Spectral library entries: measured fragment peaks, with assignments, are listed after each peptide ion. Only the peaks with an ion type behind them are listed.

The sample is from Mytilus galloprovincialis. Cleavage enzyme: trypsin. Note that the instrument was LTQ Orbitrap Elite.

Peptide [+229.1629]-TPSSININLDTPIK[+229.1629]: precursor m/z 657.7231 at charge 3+
200.139[11] int. IN-CO
217.082[4] int. DT
228.134[16] int. IN
230.170[29] whole tag
293.711[5] y3 2+
303.223[7] a1
331.218[37] b1
376.276[67] y1
489.359[21] y2
497.290[4] b3-H2O
515.302[13] b3
574.337[19] a4
584.324[28] b4-H2O
586.412[60] y3
602.335[100] b4
687.463[6] y4
715.417[55] b5
784.477[22] y5-H2O
801.466[11] a6
802.481[11] y5
829.461[97] b6
914.545[8] a7
942.540[8] b7
1011.599[8] y7-H2O
1056.578[9] b8
1526.862[6] y12-NH3
Probability: 99%

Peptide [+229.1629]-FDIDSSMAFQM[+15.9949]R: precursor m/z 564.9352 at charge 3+
101.071[6] immonium Q
104.052[23] immonium M
120.080[39] immonium F
158.092[8] y1-NH3
175.089[5] int. MA-CO
175.119[20] y1
203.085[3] int. MA
230.170[26] whole tag
258.156[7] y2-CH4SO
276.134[6] int. FQ
322.155[3] y2
349.244[8] a1
377.238[11] b1
386.215[16] y3-CH4SO
450.213[6] y3
492.265[100] b2
533.283[42] y4-CH4SO
577.353[5] a3
597.282[7] y4
604.320[48] y5-CH4SO
605.355[23] b3
668.318[10] y5
720.376[60] b4
735.361[13] y6-CH4SO
779.411[9] a5
789.399[17] b5-H2O
807.408[19] b5
822.395[10] y7-CH4SO
866.446[14] a6
876.433[15] b6-H2O
894.439[18] b6
909.419[4] y8-CH4SO
Probability: 99%

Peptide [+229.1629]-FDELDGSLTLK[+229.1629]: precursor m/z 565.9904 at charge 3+
102.055[5] immonium E
230.170[45] whole tag
376.276[95] y1
377.237[8] b1
489.359[35] y2
492.265[77] b2
572.395[8] y3-H2O
590.406[35] y3
593.313[40] a3
621.307[100] b3
706.393[10] a4
734.393[32] b4
849.418[56] b5
906.441[42] b6
965.476[21] a7
975.464[32] b7-H2O
993.469[17] b7
Probability: 99%

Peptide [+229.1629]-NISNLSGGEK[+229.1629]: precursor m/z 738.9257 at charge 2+
202.082[4] int. SGG
230.170[100] whole tag
316.218[13] a1
344.213[65] b1
376.275[25] y1
429.302[17] a2
457.298[19] b2
505.318[4] y2
526.319[4] b3-H2O
544.329[11] b3
562.337[4] y3
619.361[23] y4
630.374[8] a4
658.372[26] b4
706.394[18] y5
743.458[7] a5
771.451[12] b5
819.477[17] y6
933.514[8] y7
1020.551[19] y8
Probability: 99%